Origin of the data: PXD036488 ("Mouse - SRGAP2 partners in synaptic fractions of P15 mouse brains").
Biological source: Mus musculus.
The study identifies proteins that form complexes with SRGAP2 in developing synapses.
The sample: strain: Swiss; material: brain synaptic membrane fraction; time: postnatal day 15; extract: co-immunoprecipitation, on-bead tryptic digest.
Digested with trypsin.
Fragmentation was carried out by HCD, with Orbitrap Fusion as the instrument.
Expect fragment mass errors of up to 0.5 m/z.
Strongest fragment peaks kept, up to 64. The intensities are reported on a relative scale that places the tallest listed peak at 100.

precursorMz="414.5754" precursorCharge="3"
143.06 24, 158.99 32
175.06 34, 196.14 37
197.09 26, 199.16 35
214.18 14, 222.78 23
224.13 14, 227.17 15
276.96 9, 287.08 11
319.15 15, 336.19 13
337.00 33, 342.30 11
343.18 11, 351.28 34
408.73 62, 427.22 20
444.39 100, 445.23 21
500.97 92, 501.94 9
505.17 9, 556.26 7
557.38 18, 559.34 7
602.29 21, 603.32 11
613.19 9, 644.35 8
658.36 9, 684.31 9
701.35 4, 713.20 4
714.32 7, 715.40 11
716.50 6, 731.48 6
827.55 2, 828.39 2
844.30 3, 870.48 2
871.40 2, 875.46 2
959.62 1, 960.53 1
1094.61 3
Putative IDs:
- QLLWQELRR - 0.99
Modified residues: none
Molecular formula: C56H92N18O14
Protein: Proline dehydrogenase 1, mitochondrial (Prodh, Q9WU79)
Neutral mass: 1240.704 Da
Interpreted peaks: 158.99 = immonium W, 175.06 = y1, 214.18 = a2, 222.78 = y3 2+, 224.13 = b2-H2O, 287.08 = y4 2+, 342.30 = y5-H2O 2+, 351.28 = y5 2+, 408.73 = precursor-H2O 3+, 427.22 = y3-NH3, 444.39 = y3 or y6 2+, 500.97 = y7 2+, 556.26 = y4-NH3, 557.38 = y8 2+, 684.31 = y5-NH3, 701.35 = y5, 870.48 = y6-NH3